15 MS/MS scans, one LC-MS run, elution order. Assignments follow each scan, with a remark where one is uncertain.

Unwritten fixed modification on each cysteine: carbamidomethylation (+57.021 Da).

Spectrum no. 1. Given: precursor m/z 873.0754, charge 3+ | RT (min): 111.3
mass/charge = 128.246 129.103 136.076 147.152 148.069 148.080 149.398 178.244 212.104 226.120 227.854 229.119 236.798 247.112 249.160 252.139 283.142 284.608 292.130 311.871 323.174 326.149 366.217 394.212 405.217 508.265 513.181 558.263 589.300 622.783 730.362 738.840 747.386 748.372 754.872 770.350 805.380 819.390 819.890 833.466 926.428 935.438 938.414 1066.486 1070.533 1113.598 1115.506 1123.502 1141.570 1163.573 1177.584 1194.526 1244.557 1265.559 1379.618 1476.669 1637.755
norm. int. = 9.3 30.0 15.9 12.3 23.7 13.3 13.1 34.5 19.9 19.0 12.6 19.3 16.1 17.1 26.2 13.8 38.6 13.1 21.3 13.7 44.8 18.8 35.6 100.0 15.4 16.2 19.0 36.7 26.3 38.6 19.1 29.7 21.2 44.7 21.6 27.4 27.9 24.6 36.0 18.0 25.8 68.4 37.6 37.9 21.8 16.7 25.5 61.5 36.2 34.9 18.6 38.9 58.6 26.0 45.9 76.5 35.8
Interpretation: LYQSAGGAPPGAAPGGAAGGAGGPTIEEVD + a sodium ion in place of a proton (+21.982 Da) (site open), probability 0.40; else other, probability 0.60
Fragment assignments: 136.076 -> immonium Y | 212.104 -> internal PGG | 226.120 -> internal GAP | 249.160 -> a2 | 283.142 -> internal GGAP | 323.174 -> internal GAPP | 394.212 -> internal PPGAA | 405.217 -> b3 | 513.181 -> y4 | 730.362 -> b8-H2O | 748.372 -> b8 | 938.414 -> y9 | 1066.486 -> y11 | 1070.533 -> b12 | 1123.502 -> y12 | 1141.570 -> b13 | 1194.526 -> y13 | 1265.559 -> y14 | 1379.618 -> y16 | 1476.669 -> y17

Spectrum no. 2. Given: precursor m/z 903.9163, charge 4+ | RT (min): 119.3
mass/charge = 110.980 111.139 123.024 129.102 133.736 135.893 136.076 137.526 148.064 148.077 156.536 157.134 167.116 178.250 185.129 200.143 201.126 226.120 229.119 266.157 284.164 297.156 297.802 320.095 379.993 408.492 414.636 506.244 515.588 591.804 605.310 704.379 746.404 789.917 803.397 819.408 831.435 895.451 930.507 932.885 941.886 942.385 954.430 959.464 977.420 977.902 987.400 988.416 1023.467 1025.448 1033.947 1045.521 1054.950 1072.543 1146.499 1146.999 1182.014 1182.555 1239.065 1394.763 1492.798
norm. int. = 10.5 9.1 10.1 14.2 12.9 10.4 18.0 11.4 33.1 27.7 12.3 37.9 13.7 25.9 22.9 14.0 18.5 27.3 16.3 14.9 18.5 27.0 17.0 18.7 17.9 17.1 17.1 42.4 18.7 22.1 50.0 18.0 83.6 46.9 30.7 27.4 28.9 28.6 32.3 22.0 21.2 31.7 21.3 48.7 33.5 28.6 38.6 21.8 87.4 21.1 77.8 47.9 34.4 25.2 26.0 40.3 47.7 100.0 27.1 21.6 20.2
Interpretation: AIGDCGFEHPSEVQHECIPQAILGM(ox)DVVCQAK picked at isotope +1, probability 0.90
Fragment assignments: 129.102 -> y1-H2O | 157.134 -> a2 | 167.116 -> b2-H2O | 185.129 -> b2 | 201.126 -> y2-NH3 | 297.156 -> internal PQA | 320.095 -> internal GM(ox)D | 506.244 -> y4 | 605.310 -> y5 | 704.379 -> y6 | 819.408 -> y7 | 959.464 -> y9-CH4SO | 987.400 -> b9 | 1023.467 -> y9 | 1033.947 -> b18++ | 1072.543 -> y10-CH4SO | 1146.499 -> b20++ | 1146.999 -> b20++ iso1 | 1182.014 -> b21++

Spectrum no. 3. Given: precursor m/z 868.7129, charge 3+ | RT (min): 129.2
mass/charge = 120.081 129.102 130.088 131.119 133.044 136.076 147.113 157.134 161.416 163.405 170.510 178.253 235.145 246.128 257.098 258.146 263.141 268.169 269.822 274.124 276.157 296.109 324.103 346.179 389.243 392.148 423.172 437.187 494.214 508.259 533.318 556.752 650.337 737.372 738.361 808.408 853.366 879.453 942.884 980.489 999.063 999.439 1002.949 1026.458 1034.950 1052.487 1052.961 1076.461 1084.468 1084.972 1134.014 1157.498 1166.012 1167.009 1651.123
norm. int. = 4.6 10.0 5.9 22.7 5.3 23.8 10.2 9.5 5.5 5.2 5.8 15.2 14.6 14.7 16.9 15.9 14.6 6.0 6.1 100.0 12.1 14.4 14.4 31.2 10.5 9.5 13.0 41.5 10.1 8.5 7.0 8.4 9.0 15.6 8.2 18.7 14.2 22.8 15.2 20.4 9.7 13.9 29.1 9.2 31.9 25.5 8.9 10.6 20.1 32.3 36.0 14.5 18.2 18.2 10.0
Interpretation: LCYVALDFEQEM(ox)ATAASSSSLEK and a potassium ion in place of a proton (+37.956 Da), position not fixed by the fragments, probability 0.90
Fragment assignments: 120.081 -> immonium F | 129.102 -> y1-H2O | 130.088 -> y1-NH3 | 133.044 -> immonium C(cam) | 136.076 -> immonium Y | 147.113 -> y1 | 235.145 -> internal YV-CO | 246.128 -> a2 | 258.146 -> y2-H2O | 263.141 -> internal YV | 274.124 -> b2 | 276.157 -> y2 | 296.109 -> internal CY-CO | 324.103 -> internal CY | 389.243 -> y3 | 423.172 -> internal CYV | 437.187 -> b3 | 650.337 -> y6 | 737.372 -> y7 | 808.408 -> y8 | 879.453 -> y9 | 942.884 -> y17++ | 980.489 -> y10 | 999.439 -> y18++ | 1002.949 -> y19-CH4SO++ | 1034.950 -> y19++ | 1052.487 -> y20-CH4SO++ | 1084.468 -> y20++ | 1084.972 -> y20++ iso1 | 1134.014 -> y21-CH4SO++ | 1157.498 -> y21-NH3++ | 1166.012 -> y21++

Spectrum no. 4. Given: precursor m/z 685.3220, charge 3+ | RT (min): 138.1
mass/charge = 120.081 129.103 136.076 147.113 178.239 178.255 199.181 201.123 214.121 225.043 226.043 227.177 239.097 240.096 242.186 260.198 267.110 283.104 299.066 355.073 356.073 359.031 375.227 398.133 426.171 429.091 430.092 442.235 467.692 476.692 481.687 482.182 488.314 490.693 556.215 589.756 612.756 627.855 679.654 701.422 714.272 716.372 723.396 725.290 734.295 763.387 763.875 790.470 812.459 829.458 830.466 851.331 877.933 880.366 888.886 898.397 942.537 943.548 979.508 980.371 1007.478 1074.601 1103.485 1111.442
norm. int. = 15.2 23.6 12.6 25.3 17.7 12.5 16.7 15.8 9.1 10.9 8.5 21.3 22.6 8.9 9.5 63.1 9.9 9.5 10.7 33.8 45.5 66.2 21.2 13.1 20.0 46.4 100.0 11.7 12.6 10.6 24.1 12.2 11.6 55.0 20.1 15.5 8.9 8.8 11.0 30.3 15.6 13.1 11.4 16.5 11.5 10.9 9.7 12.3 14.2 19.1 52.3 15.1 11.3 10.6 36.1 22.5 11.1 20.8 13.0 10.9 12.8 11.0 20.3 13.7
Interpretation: EGNDLYHEMIEGGVIDLK with a sodium ion in place of a proton (+21.982 Da); the site is not settled, probability 0.90
Fragment assignments: 129.103 -> y1-H2O | 136.076 -> immonium Y | 147.113 -> y1 | 214.121 -> internal GGV | 242.186 -> y2-H2O | 260.198 -> y2 | 267.110 -> internal HE | 375.227 -> y3 | 426.171 -> b7++ | 481.687 -> b8-H2O++ | 482.182 -> b8-NH3++ | 488.314 -> y4 | 490.693 -> b8++ | 556.215 -> b9++ | 612.756 -> b10++ | 679.654 -> precursor-NH3+++ | 701.422 -> y7 | 714.272 -> b6 | 725.290 -> b13-H2O++ | 734.295 -> b13++ | 812.459 -> y8-H2O | 830.466 -> y8 | 851.331 -> b7 | 888.886 -> b16-H2O++ | 943.548 -> y9 | 980.371 -> b8 | 1074.601 -> y10

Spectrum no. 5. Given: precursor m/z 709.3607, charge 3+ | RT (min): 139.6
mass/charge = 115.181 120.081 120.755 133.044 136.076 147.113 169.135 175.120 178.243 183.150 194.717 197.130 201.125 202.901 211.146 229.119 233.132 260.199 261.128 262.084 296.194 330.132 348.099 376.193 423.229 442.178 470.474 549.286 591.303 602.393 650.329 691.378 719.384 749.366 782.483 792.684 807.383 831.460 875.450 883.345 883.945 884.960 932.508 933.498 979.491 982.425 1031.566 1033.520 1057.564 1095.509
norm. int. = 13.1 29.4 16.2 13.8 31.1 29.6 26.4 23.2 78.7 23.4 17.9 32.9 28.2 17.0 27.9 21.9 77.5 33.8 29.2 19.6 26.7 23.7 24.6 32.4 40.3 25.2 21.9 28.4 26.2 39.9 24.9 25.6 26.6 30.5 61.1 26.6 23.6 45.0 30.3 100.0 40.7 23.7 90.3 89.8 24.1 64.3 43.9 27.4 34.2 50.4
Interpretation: M(ox)LVDDVGDVIVTNDGATILK, carrying a sodium ion in place of a proton (+21.982 Da) at an undetermined site, probability 0.90
Fragment assignments: 147.113 -> y1 | 197.130 -> b2-CH4SO | 233.132 -> a2 | 260.199 -> y2 | 261.128 -> b2 | 330.132 -> internal VDD | 602.393 -> y6 | 719.384 -> y14++ | 831.460 -> y8 | 883.345 -> b8 | 883.945 -> y17++ | 932.508 -> y9 | 982.425 -> b9 | 1031.566 -> y10 | 1095.509 -> b10

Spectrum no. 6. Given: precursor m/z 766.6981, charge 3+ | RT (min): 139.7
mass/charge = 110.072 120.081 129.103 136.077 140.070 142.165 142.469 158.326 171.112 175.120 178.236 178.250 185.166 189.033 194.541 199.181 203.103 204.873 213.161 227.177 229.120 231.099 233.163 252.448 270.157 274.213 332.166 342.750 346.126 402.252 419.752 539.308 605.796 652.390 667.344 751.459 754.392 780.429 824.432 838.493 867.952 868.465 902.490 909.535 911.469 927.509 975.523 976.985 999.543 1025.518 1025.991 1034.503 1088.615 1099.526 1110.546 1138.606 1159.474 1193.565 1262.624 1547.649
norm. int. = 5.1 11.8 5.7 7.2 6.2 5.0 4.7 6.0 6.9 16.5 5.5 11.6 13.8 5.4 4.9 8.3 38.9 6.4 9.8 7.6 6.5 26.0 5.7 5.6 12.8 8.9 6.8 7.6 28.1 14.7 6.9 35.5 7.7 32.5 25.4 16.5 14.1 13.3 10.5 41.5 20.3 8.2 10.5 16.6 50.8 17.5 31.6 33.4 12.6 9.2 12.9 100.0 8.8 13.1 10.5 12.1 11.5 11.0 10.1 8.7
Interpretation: TEDMSNLSFLNDASVLHNLR and a sodium ion in place of a proton (+21.982 Da), position not fixed by the fragments, probability 0.90
Fragment assignments: 110.072 -> immonium H | 120.081 -> immonium F | 175.120 -> y1 | 185.166 -> internal VL-CO | 203.103 -> a2 | 213.161 -> internal VL | 231.099 -> b2 | 270.157 -> y4++ | 346.126 -> b3 | 402.252 -> y3 | 419.752 -> y7++ | 539.308 -> y4 | 652.390 -> y5 | 751.459 -> y6 | 754.392 -> y13++ | 838.493 -> y7 | 867.952 -> y15++ | 909.535 -> y8 | 911.469 -> y16++ | 976.985 -> y17++ | 1025.991 -> y18-NH3++ | 1034.503 -> y18++ | 1547.649 -> b14

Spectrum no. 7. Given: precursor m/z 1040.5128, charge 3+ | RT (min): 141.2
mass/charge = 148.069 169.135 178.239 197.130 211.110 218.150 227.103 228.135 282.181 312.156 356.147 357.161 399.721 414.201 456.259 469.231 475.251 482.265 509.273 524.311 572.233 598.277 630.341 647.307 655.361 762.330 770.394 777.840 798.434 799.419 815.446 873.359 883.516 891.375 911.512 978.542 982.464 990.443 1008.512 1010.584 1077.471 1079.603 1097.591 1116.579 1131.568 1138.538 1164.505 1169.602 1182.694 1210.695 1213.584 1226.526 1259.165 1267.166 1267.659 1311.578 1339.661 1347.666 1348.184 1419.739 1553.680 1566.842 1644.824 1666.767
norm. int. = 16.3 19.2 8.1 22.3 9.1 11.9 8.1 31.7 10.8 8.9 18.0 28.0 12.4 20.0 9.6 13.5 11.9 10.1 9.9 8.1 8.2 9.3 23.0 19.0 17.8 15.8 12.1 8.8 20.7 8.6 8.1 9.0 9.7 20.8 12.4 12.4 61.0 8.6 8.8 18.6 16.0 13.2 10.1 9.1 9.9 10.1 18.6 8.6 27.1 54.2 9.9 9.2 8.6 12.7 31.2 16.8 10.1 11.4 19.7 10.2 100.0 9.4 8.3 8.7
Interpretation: RYVPNPALVSLPEELEFSSVEN(deam)GDQEAK picked at isotope +1, probability 0.90
Fragment assignments: 169.135 -> internal VP-CO | 197.130 -> internal VP | 218.150 -> y2 | 227.103 -> internal PE | 282.181 -> internal PAL | 356.147 -> internal PEE | 399.721 -> b7++ | 456.259 -> b8++ | 469.231 -> internal LPEE | 475.251 -> y4 | 598.277 -> internal PEELE | 630.341 -> b5 | 647.307 -> y6 | 762.330 -> y7 | 798.434 -> b7 | 873.359 -> y8-H2O | 883.516 -> a8 | 891.375 -> y8 | 911.512 -> b8 | 990.443 -> y9 | 1010.584 -> b9 | 1077.471 -> y10 | 1079.603 -> b10-H2O | 1164.505 -> y11 | 1210.695 -> b11 | 1311.578 -> y12 | 1553.680 -> y14

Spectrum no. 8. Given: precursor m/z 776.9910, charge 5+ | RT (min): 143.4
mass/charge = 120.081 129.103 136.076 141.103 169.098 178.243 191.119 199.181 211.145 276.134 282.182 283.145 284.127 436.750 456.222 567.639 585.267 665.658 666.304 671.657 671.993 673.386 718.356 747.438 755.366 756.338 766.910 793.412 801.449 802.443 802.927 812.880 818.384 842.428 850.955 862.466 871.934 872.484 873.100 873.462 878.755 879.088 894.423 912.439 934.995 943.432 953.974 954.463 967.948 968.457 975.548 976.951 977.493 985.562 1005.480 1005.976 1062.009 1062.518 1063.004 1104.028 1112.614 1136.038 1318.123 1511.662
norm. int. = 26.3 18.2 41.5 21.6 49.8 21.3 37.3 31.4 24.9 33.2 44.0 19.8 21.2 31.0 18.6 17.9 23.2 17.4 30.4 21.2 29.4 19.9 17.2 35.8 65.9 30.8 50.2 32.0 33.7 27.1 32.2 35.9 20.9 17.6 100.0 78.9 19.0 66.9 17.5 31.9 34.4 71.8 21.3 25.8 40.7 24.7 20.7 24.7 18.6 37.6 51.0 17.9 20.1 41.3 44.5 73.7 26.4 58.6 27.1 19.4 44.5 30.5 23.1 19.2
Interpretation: KGSITSVQAIYVPADDLTDPAPATTFAHLDATTVLSR + a calcium ion in place of two protons (+37.947 Da) (site open), probability 0.40; else other, probability 0.60
Fragment assignments: 120.081 -> immonium F | 136.076 -> immonium Y | 169.098 -> b2-NH3 | 284.127 -> internal PAD | 436.750 -> b9++ | 567.639 -> y16+++ | 673.386 -> b7 | 747.438 -> y7 | 766.910 -> y14++ | 801.449 -> b8 | 850.955 -> y16++ | 862.466 -> y8 | 872.484 -> b9 | 878.755 -> y25+++ | 879.088 -> y25+++ iso1 | 934.995 -> y18++ | 975.548 -> y9 | 985.562 -> b10 | 1062.009 -> y20++ | 1062.518 -> y20++ iso1 | 1112.614 -> y10

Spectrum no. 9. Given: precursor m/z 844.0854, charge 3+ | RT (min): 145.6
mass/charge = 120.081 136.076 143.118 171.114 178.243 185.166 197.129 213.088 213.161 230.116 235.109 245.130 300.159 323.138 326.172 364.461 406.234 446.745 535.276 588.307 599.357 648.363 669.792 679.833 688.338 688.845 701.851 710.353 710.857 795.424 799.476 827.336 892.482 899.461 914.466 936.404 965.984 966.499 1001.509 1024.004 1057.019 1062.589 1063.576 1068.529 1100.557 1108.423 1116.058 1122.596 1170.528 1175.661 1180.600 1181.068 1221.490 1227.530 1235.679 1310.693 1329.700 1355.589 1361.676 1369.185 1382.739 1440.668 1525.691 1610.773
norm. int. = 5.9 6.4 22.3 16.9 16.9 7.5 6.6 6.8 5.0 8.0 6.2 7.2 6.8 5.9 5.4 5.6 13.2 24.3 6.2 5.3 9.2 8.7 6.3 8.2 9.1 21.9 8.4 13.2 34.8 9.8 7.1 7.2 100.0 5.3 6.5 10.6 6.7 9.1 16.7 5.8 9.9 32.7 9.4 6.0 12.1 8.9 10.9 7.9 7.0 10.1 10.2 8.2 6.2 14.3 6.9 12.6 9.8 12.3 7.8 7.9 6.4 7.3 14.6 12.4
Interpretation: AVETQAAQDYAGQLGIPFLETSAK, carrying a sodium ion in place of a proton (+21.982 Da) at an undetermined site, probability 0.90
Fragment assignments: 120.081 -> immonium F | 136.076 -> immonium Y | 143.118 -> a2 | 171.114 -> b2 | 230.116 -> internal TQ | 235.109 -> internal YA | 245.130 -> internal PF | 300.159 -> b3 | 406.234 -> y4 | 446.745 -> y8++ | 535.276 -> y5 | 588.307 -> internal PFLET | 648.363 -> y6 | 795.424 -> y7 | 892.482 -> y8 | 936.404 -> b9 | 965.984 -> y18++ | 1001.509 -> y19++ | 1057.019 -> y20-NH3++ | 1062.589 -> y10 | 1116.058 -> y21++ | 1175.661 -> y11 | 1227.530 -> b12 | 1355.589 -> b13 | 1525.691 -> b15

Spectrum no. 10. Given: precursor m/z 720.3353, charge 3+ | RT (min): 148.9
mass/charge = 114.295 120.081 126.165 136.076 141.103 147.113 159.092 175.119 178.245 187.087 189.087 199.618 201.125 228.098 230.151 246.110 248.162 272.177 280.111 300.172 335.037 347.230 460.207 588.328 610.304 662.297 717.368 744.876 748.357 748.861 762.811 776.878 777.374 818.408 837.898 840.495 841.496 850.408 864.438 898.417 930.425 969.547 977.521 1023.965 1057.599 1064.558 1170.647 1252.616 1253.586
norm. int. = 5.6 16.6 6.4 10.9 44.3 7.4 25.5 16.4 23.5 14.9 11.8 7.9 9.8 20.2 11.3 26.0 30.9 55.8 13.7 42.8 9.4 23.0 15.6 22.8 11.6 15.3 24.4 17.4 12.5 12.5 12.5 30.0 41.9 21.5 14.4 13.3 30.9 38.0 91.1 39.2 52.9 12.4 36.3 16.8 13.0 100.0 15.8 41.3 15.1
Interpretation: IWCFGPDGTGPNLLM(ox)DVTK plus a sodium ion in place of a proton (+21.982 Da), site not determined, probability 0.35; else other, probability 0.65
Fragment assignments: 120.081 -> immonium F | 147.113 -> y1 | 159.092 -> immonium W | 230.151 -> y2-H2O | 248.162 -> y2 | 272.177 -> a2 | 300.172 -> b2 | 347.230 -> y3 | 460.207 -> b3 | 744.876 -> y15-CH4SO++ | 748.357 -> y14++ | 748.861 -> y14++ iso1 | 776.878 -> y15++ | 777.374 -> y15++ iso1 | 818.408 -> y16-CH4SO++ | 850.408 -> y16++ | 898.417 -> y17-CH4SO++ | 930.425 -> y17++

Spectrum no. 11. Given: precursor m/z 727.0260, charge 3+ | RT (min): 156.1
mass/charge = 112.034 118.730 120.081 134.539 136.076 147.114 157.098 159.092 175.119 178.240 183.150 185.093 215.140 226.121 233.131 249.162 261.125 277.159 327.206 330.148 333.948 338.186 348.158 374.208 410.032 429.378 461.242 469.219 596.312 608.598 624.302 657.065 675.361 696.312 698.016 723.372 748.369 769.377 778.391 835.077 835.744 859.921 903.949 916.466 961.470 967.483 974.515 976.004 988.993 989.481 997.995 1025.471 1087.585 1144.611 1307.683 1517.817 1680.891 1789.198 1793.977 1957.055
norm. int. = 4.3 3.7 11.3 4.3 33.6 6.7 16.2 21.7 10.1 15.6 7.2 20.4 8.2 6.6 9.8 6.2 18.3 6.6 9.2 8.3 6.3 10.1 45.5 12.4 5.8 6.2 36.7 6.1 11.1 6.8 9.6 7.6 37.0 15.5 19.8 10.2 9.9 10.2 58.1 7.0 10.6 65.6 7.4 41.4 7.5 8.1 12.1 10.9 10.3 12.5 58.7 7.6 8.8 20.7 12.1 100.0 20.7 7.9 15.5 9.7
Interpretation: no reliable match

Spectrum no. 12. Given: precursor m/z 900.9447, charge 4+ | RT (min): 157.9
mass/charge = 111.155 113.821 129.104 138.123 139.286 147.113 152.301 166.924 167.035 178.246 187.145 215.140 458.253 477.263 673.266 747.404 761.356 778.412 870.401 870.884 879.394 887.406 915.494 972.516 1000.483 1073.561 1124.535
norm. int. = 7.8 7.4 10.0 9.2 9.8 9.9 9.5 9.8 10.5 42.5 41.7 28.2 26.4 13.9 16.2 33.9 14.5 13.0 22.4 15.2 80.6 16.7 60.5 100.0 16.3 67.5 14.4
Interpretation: TLADEEEVLFDLVDGKN(deam)GPEAANVTGPAGVNVSGSK, probability 0.80; else TLADEEEVLFDLVDGKNGPEAAN(deam)VTGPAGVNVSGSK, probability 0.10
Fragment assignments, assuming the first: 129.104 -> y1-H2O | 147.113 -> y1 | 187.145 -> a2 | 215.140 -> b2 | 458.253 -> y10++ | 477.263 -> y5 | 747.404 -> y8 | 887.406 -> b8 | 915.494 -> y10 | 972.516 -> y11 | 1000.483 -> b9 | 1073.561 -> y12

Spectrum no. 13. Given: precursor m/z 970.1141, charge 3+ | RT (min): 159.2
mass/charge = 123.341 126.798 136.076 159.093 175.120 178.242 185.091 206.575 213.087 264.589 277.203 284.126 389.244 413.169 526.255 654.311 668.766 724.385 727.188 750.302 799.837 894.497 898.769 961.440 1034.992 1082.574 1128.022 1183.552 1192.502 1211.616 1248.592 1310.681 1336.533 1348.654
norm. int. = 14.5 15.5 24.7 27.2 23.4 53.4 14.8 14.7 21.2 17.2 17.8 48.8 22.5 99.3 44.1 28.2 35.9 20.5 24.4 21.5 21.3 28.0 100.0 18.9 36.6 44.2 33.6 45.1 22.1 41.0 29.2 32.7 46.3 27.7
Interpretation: DPAEIQWGASGADYVVESTGVFTTIEK + a potassium ion in place of a proton (+37.956 Da) (site open), probability 0.90
Fragment assignments: 136.076 -> immonium Y | 159.093 -> immonium W | 185.091 -> a2 | 213.087 -> b2 | 284.126 -> b3 | 389.244 -> y3 | 413.169 -> b4 | 526.255 -> b5 | 654.311 -> b6 | 894.497 -> y8 | 1034.992 -> y20++ | 1082.574 -> y10 | 1128.022 -> y21++ | 1183.552 -> b12 | 1211.616 -> y11 | 1248.592 -> y23++ | 1310.681 -> y12 | 1336.533 -> b13 | 1348.654 -> y25++

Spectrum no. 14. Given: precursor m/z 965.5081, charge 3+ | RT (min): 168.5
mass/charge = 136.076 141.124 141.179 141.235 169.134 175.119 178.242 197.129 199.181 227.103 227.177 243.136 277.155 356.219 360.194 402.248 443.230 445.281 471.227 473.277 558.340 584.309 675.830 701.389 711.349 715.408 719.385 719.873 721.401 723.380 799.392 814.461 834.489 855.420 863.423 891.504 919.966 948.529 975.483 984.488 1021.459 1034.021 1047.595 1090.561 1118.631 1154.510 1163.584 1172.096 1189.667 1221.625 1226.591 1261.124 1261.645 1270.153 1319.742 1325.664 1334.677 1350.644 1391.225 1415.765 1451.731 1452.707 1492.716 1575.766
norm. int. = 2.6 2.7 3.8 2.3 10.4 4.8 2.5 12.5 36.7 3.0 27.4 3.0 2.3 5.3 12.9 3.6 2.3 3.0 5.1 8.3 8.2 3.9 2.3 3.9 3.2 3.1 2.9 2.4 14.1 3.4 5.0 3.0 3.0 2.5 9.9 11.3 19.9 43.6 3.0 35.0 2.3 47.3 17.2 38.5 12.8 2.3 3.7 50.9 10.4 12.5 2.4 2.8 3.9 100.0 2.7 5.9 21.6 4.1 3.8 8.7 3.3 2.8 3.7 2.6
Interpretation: LLEPVYLVEIQCPEAAVGGIYGVLNR, carrying a sodium ion in place of a proton (+21.982 Da) at an undetermined site, probability 0.90
Fragment assignments: 136.076 -> immonium Y | 169.134 -> internal PV-CO | 175.119 -> y1 | 197.129 -> internal PV | 199.181 -> a2 | 227.103 -> internal EP | 227.177 -> b2 | 243.136 -> internal LE | 277.155 -> internal YL | 356.219 -> b3 | 360.194 -> internal PVY | 402.248 -> y3 | 473.277 -> internal PVYL | 558.340 -> y5 | 701.389 -> internal PVYLVE | 715.408 -> b6 | 719.385 -> y14++ | 721.401 -> y6 | 799.392 -> y15++ | 834.489 -> y7 | 863.423 -> y16++ | 891.504 -> y8 | 919.966 -> y17++ | 948.529 -> y9 | 975.483 -> y18-H2O++ | 984.488 -> y18++ | 1034.021 -> y19++ | 1047.595 -> y10 | 1090.561 -> y20++ | 1118.631 -> y11 | 1163.584 -> y21-NH3++ | 1172.096 -> y21++ | 1189.667 -> y12 | 1221.625 -> y22++ | 1261.645 -> y23-NH3++ | 1270.153 -> y23++ | 1325.664 -> y24-H2O++ | 1334.677 -> y24++ | 1391.225 -> y25++

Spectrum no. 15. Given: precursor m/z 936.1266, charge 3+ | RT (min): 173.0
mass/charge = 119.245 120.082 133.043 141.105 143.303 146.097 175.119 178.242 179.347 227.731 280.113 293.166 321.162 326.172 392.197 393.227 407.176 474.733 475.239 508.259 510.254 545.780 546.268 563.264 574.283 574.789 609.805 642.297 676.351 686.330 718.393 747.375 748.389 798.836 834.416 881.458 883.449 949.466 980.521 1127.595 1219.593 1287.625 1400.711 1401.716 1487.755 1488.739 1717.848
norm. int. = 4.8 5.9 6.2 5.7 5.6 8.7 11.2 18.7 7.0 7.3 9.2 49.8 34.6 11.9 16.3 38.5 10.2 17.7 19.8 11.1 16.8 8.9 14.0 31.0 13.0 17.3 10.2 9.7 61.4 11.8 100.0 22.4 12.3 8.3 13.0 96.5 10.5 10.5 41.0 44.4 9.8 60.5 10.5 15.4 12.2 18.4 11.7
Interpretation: (+26)-FFAGNLASGGAAGATSLCFVYPLDFAR, probability 0.85; else other, probability 0.15
Fragment assignments: 120.082 -> immonium F | 133.043 -> immonium C(cam) | 146.097 -> a1 | 175.119 -> y1 | 293.166 -> a2 | 321.162 -> b2 | 326.172 -> internal PLD | 392.197 -> b3 | 393.227 -> y3 | 407.176 -> internal CFV | 508.259 -> y4 | 563.264 -> b5 | 676.351 -> b6 | 718.393 -> y6 | 747.375 -> b7 | 834.416 -> b8 | 881.458 -> y7 | 949.466 -> y18-H2O++ | 980.521 -> y8 | 1127.595 -> y9 | 1287.625 -> y10 | 1400.711 -> y11 | 1401.716 -> y11 iso1 | 1487.755 -> y12

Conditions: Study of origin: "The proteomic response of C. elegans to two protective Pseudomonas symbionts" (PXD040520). The sample is from Caenorhabditis elegans. Sample conditions: material: whole body; genotype: wild type; treatment: Pseudomonas lurida MYb11; time: 12 h post L4 (young adult); medium: peptone-free medium plates. The proteins underwent trypsin digestion. MS2 spectra: HCD, acquired on Orbitrap Fusion Lumos.